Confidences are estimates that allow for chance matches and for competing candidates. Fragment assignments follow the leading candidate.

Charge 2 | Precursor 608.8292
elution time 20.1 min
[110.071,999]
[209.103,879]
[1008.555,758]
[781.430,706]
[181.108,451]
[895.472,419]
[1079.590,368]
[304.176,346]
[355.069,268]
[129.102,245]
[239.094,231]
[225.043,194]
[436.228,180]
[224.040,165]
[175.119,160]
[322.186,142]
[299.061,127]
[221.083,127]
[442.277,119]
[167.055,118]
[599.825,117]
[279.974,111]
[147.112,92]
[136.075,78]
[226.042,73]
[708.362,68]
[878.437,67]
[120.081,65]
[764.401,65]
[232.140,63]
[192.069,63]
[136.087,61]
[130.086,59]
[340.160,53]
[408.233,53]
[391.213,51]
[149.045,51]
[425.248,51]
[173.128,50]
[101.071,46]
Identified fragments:
  175.119 y1 +R
  232.140 y2 +G
  442.277 y4 +PI
  781.430 y7 +PNQ
  895.472 y8 +N
  1008.555 y9 +L
  1079.590 y10 +A
  209.103 b2 +HA
  322.186 b3 +L
  436.228 b4 +N
  425.248 y4-NH3
  764.401 y7-NH3
  878.437 y8-NH3
  304.176 b3-H2O
  181.108 a2
  408.233 a4
  599.825 prec-H2O^2
  340.160 internal-PNQ
  101.071 imm. Q
  110.071 imm. H
Candidates: {"HALNPNQPIGR": "99%"}
Mods: none; Molecular formula: C52H85N19O15; Monoisotopic mass: 1215.6473 Da; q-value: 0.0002

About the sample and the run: Protease used: trypsin. Note that the instrument was Q Exactive HF.